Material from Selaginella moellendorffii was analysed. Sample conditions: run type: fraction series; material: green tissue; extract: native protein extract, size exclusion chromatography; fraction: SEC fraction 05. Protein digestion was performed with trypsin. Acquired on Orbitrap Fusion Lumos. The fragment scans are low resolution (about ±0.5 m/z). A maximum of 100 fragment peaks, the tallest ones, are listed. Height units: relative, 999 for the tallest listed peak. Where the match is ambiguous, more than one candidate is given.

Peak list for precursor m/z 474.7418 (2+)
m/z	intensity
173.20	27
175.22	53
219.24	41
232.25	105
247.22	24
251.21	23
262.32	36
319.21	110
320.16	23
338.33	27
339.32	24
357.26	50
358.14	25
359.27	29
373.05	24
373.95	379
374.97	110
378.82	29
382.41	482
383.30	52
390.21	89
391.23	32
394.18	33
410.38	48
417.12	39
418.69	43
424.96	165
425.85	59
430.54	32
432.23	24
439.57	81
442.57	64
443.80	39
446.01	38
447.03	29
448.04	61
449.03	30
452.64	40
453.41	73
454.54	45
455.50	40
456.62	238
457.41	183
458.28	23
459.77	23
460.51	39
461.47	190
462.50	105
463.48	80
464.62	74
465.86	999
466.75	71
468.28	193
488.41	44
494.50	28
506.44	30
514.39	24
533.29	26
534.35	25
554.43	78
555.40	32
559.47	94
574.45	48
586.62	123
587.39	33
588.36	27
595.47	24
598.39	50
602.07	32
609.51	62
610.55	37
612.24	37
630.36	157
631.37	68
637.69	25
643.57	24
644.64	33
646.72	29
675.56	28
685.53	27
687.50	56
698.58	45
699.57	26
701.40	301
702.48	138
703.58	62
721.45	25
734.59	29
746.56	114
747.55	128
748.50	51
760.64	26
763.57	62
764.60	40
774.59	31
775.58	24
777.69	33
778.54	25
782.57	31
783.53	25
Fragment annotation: y1 +R at 175.22; y2 +S at 262.32; y3 +G at 319.21; y4 +A at 390.21; y5 +A at 461.47; y6 +L at 574.45; b6 at 559.47; b7 +A at 630.36; b4-H2O at 357.26; precursor-H2O++ at 465.86; y4 13C at 391.23; b7 13C at 631.37
Proposed peptide: [Acetyl]-SGSTLAAGSR
ID confidence: 98%
PTMs: acetylation on the N-terminus
Chemical formula: C37H65N13O16
Mass error: +1.9 ppm
Precursor neutral mass: 947.469 Da
Order not shown by the fragments: S1-T4